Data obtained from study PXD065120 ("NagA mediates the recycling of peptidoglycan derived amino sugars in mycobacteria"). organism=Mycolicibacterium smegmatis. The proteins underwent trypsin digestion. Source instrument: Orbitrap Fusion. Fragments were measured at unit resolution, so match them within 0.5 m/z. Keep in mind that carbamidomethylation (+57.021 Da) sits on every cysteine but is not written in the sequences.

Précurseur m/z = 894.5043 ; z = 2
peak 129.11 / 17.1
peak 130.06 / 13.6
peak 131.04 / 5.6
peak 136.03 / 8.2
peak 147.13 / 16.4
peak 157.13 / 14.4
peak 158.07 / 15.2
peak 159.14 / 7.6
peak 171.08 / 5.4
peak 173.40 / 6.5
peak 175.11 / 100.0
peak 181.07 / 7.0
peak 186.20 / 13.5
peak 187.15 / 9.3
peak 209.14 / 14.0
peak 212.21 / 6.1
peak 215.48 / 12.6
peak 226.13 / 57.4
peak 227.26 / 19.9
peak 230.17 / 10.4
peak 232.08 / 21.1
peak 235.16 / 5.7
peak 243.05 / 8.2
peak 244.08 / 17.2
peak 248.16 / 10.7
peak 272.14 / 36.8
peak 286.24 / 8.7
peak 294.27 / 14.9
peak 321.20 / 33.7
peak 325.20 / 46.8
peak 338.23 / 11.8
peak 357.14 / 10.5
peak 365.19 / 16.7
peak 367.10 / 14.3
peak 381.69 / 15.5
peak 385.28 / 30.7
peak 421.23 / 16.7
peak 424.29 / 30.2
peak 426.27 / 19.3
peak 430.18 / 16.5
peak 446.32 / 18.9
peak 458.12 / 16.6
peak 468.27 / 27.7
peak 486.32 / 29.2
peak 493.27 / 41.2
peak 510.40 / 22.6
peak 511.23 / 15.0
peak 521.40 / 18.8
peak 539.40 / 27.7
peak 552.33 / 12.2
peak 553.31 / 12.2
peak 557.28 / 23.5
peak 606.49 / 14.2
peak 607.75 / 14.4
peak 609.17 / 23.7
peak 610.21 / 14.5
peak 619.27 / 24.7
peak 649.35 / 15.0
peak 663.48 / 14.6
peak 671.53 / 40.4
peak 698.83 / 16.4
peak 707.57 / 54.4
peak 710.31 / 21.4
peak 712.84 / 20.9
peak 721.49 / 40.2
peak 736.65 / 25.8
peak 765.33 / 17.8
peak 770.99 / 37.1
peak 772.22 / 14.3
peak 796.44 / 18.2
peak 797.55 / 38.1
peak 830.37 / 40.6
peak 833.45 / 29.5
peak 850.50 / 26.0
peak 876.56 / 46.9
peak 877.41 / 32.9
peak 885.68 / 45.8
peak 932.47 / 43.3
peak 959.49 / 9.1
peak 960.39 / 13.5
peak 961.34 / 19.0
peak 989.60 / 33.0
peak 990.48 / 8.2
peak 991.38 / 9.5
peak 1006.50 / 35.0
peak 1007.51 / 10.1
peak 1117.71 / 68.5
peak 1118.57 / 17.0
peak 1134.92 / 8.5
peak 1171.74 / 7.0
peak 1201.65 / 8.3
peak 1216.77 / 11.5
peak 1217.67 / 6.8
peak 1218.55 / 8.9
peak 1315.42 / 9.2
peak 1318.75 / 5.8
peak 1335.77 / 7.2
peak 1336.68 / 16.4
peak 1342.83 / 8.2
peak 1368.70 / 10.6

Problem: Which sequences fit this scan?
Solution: REGFELTVGKPQVVTK
Assignment confidence: 99%

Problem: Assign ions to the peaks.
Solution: 129.11 (a1 or y1-H2O) | 147.13 (y1) | 248.16 (y2) | 286.24 (b2) | 325.20 (b3-H2O) | 446.32 (y4) | 619.27 (b5) | 671.53 (y6) | 721.49 (b13²⁺) | 770.99 (b14²⁺) | 833.45 (b7) | 885.68 (parent-H2O²⁺) | 932.47 (b8) | 989.60 (b9) | 990.48 (b9 M+1) | 1117.71 (b10) | 1118.57 (b10 M+1) | 1342.83 (b12)

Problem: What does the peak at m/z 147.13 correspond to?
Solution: The signal at m/z 147.13 corresponds to y1, namely the last residue (K), charge 1+.